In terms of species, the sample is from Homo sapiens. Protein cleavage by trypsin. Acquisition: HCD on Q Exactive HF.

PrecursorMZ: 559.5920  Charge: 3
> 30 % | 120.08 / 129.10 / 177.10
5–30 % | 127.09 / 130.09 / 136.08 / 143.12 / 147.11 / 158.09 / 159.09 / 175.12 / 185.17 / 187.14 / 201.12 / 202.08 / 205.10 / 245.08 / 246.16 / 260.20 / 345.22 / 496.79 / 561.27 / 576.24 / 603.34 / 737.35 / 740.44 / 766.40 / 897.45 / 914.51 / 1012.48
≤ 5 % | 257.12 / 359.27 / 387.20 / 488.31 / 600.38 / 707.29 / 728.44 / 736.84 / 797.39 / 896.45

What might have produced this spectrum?
GFSGGMKDMYDQ(deam)VLK (confidence 99%)

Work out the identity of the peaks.
120.08 [imm. F]; 129.10 [y1-H2O]; 130.09 [y1-NH3]; 136.08 [imm. Y]; 147.11 [y1]; 177.10 [a2]; 202.08 [internal-SGG]; 205.10 [b2]; 245.08 [internal-DQ(deam)]; 260.20 [y2]; 359.27 [y3]; 488.31 [y4]; 603.34 [y5]; 736.84 [y13++]; 737.35 [y13++ iso1]; 766.40 [y6]; 897.45 [y7]; 1012.48 [y8]

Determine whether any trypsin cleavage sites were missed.
The sequence shows 1: after K7.

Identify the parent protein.
Acetyl-CoA carboxylase 1 (ACACA, Q13085), residues 2048 to 2062 (not unique: other genes encoding it, 1).

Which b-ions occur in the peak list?
b2.

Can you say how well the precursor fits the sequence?
The calculated m/z comes out at 559.5935, for an error of -2.6 ppm.